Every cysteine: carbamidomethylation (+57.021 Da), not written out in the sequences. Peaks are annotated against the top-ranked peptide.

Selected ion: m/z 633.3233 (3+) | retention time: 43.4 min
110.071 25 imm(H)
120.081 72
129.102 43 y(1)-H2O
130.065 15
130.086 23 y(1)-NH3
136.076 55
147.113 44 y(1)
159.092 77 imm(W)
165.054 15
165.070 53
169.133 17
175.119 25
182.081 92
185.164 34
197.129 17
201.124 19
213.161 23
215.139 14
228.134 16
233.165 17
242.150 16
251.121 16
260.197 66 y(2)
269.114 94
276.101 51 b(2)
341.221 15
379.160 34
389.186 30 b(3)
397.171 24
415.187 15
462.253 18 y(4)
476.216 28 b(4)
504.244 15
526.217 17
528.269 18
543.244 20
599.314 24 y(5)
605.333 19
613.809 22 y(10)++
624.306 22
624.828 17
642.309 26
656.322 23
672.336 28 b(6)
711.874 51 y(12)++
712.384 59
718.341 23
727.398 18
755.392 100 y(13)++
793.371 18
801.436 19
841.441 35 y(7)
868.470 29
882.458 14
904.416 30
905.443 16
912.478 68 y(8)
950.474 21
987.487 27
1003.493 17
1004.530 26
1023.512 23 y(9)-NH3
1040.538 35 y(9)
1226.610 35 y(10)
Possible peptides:
1. M(ox)QLSPVWQAELHSDLK [high, 99%]
Modified residues: oxidation on M1; Molecular formula: C84H132N22O26S; Mass error: +4.0 ppm; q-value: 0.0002; Observed mass: 1896.948 Da

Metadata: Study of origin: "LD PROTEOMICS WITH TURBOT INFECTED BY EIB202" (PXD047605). The biological source of the sample is Scophthalmus maximus. Experimental condition: material: liver lipid droplets; time: 48 hours post-injection; treatment: PBS injection (control). Protein digestion was performed with trypsin. Mass spectrometer: Q Exactive HF. Fragmentation method: HCD.